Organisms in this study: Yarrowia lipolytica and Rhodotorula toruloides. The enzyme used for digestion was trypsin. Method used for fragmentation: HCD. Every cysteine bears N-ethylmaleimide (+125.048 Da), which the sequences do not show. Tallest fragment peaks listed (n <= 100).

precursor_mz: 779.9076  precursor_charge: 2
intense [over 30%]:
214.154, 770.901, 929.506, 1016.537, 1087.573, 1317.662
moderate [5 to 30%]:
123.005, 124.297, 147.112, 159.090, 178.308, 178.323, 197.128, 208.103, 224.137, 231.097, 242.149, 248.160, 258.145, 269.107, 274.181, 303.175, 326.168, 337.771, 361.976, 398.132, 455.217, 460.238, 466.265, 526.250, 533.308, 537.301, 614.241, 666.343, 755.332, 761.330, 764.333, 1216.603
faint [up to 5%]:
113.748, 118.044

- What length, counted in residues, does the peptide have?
  It has 14 residues.

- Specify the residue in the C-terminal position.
  Lysine [K].

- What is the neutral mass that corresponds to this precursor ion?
  The neutral mass is 1557.801 Da, from (m/z − 1.00728) × 2.

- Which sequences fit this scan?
  - QITEASPEAVWVTK - 0.99

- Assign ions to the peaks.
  {"y1": 147.11, "imm(W)": 159.09, "a2": 214.15, "b2-H2O": 224.14, "internal TE": 231.10, "b2": 242.15, "y2": 248.16, "b3-NH3": 326.17, "b5-NH3": 526.25, "y4": 533.31, "precursor-H2O^2": 770.90, "y8": 929.51, "y9": 1016.54, "y10": 1087.57, "y12": 1317.66}

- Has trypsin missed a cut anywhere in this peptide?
  None.

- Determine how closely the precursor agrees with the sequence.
  With a calculated m/z of 779.9092, the error comes to -2.1 ppm.

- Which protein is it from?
  BY PROTMAP: gi|342321352|gb|EGU13286.1| Enoyl-CoA hydratase/carnithine racemase [Rhodotorula glutinis ATCC 204091] (FGENESH: predicted gene_9.215, A0A0K3CJ86, Rhodotorula toruloides), residues 194 to 207; number of other genes with the same peptide: 2.